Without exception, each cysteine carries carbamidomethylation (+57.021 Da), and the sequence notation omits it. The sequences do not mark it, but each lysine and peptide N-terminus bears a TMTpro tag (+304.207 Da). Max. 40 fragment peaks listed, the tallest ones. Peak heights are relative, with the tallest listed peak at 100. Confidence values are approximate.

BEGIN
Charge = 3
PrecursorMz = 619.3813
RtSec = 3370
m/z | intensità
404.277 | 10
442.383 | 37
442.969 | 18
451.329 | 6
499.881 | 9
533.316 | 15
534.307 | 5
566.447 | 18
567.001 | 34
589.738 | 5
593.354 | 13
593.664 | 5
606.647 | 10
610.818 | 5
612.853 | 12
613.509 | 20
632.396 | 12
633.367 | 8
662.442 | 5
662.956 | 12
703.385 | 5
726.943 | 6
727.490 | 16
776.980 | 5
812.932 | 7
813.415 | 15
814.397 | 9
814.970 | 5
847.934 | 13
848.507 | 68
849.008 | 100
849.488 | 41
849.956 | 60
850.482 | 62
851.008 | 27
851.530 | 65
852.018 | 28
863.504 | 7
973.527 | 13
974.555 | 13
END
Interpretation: VEVPEDKK [90%]
Bonds covered: 5 of 7 | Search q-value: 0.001 | Observed mass: 1855.122 Da | Order not shown by the fragments: P4-D6
Fragment ions:
533.316,b2
973.527,b6
632.396,b3
612.853,y5²⁺
404.277,b1
726.943,y7²⁺
451.329,y1
703.385,b7²⁺

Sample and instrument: Species: Streptomyces formicae. Experimental condition: material: whole-cell biomass; medium: SFM agar; time: 5 days growth. Digest: trypsin. The instrument in this experiment was Orbitrap Eclipse; ions were fragmented by CID.